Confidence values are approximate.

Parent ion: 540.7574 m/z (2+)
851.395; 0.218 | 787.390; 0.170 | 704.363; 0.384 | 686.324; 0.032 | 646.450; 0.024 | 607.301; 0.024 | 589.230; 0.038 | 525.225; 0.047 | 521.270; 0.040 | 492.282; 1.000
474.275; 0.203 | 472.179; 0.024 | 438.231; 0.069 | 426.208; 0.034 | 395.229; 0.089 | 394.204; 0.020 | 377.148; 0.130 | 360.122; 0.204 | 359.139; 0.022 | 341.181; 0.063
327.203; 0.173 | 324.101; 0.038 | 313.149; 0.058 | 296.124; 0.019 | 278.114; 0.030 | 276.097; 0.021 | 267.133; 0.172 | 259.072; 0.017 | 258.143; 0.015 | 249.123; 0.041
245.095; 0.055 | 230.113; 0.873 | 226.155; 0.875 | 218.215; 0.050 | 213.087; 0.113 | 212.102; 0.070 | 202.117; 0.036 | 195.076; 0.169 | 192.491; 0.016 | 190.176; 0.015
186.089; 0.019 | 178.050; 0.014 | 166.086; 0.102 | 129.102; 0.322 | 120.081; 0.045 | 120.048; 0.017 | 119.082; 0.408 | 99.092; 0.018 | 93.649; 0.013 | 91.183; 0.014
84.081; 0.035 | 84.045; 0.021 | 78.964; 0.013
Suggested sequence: TQM(+15.99)PDPKTF - 99%
Formula: C47H73N11O16S | Calculated mass: 1079.4957 Da | Error: +4.2 ppm | Cleavages seen: 6 of 8 | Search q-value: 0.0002 | Taxon: Homo sapiens | Precursor neutral mass: 1079.500 Da
Fragment assignments:
immonium Q-NH3	84.05
immonium K-NH3	84.08
immonium F	120.08
y1	166.09
a2	202.12
b2-H2O	212.10
b2-NH3	213.09
internal-PK	226.16
b2	230.11
internal-M(+15.99)P	245.10
y2-H2O	249.12
y2	267.13
b3-CH4SO	313.15
internal-PKT	327.20
internal-DPK	341.18
b3-H2O	359.14
b3-NH3	360.12
b3	377.15
y3	395.23
internal-PDPK	438.23
y4-H2O	474.28
y4	492.28
b5	589.23
y6	704.36
y7	851.40

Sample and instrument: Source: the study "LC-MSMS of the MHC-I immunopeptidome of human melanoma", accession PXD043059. The sample was prepared from Homo sapiens. Sample conditions: extract: MHC class I immunoprecipitated peptides. No protease was used to prepare these peptides. Spectra were acquired on orbitrap.